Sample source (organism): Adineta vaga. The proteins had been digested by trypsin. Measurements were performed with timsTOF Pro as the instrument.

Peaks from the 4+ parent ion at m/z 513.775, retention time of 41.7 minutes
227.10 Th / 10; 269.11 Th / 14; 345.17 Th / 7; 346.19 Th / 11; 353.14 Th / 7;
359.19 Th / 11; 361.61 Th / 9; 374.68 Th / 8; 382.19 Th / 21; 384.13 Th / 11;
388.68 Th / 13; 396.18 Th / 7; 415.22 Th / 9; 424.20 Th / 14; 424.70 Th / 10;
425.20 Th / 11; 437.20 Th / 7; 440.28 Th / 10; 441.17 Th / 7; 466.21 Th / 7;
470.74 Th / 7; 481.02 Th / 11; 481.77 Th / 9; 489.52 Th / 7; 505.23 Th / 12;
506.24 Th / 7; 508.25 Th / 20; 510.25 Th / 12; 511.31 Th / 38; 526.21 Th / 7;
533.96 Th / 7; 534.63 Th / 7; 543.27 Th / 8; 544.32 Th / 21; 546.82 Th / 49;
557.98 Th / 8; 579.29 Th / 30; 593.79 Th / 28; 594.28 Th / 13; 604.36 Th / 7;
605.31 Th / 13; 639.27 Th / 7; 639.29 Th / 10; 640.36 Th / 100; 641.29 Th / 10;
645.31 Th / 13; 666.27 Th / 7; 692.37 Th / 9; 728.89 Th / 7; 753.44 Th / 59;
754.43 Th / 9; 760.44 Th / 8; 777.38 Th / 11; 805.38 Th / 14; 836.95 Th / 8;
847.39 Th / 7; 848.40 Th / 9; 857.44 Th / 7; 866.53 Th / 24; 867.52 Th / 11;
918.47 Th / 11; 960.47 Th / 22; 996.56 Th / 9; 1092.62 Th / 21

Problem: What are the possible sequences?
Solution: {"MHIAGEHAIPELLEAHKR": "very high"}

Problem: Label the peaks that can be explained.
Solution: 227.10 is int. PE, 269.11 is b2, 382.19 is b3, 388.68 is b7(2+), 424.20 is b8(2+), 440.28 is y3, 481.02 is y17(4+), 510.25 is b5, 511.31 is y4, 533.96 is y14(3+), 546.82 is y9(2+), 593.79 is b11(2+), 639.29 is b6, 640.36 is y5, 753.44 is y6, 847.39 is b8, 866.53 is y7, 960.47 is b9, 1092.62 is y9